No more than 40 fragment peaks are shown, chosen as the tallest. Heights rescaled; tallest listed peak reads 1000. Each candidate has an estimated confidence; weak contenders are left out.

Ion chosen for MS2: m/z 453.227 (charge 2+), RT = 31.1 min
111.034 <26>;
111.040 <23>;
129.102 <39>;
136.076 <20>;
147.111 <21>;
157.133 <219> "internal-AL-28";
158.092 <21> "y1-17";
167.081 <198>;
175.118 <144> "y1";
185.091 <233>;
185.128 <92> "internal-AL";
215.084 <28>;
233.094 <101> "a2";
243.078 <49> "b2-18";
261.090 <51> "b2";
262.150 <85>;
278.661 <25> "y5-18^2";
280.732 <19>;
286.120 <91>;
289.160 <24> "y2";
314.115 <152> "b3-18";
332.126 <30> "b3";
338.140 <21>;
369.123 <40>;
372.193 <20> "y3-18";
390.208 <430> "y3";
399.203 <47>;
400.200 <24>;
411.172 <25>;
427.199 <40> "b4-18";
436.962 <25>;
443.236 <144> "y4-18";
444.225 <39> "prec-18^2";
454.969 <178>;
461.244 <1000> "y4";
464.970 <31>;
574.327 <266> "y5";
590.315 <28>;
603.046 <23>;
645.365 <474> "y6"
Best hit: EMALATNR
Conf.: firm, 99%
Formula: C36H64N12O13S | Calculated mass: 904.4437 Da | Share of listed intensity explained: 73% | Source protein: Vacuolar protein sorting-associated protein 37C (VPS37C, A5D8V6) | Residues: 40-47 | Organism: Homo sapiens | Residues the ladder does not order: E1-M2

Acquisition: Sample from Homo sapiens. Protease for the digest: trypsin. Note that fragmentation was by HCD.